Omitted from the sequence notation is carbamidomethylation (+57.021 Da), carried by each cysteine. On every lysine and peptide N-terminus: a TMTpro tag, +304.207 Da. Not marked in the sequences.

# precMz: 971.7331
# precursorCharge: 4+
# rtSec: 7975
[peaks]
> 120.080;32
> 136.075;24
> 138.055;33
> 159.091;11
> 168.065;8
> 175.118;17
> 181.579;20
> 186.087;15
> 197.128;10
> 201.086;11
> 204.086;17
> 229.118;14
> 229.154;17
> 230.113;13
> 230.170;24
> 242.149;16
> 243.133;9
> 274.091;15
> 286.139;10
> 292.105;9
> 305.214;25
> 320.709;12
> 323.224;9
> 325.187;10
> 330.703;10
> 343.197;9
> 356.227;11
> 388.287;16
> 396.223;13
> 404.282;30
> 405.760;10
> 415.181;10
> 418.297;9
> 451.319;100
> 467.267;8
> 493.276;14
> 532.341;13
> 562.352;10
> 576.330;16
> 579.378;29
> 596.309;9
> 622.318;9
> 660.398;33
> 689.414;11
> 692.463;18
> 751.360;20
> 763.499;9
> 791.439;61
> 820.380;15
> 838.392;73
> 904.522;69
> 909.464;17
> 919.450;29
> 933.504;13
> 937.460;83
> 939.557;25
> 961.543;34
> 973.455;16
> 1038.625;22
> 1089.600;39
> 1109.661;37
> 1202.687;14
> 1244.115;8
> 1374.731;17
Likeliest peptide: GMEESVPTTDGSAESLYVQGMELFEEALQK (confidence 90%)
Modified residues: only the fixed ones
Calculated monoisotopic mass: 3882.9040 Da
Error: -0.2 ppm
Backbone bonds with an ion: 9 of 29
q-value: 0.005
Source protein: Mitoguardin 2 (Miga2, Q8BK03)
Location: 161-190
Organism: Mus musculus
Order not fixed by the main ion series: G1-M2, P7-E26
Labelled peaks: 120.080 (imm. F), 136.075 (imm. Y), 305.214 (cleaved tag), 415.181 (PTTD internal), 451.319 (y1), 493.276 (b2), 562.352 (y2-17), 579.378 (y2), 622.318 (b3), 692.463 (y3), 751.360 (b4), 763.499 (y4), 820.380 (b5-18), 838.392 (b5), 909.464 (a6), 919.450 (b6-18), 937.460 (b6)

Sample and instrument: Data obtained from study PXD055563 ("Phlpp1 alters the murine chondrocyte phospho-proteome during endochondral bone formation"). The material is from Mus musculus. Sample details: material: chondrocytes; extract: total protein (unenriched); fraction: 10. The proteins had been digested by trypsin. Acquired on Orbitrap Fusion Lumos.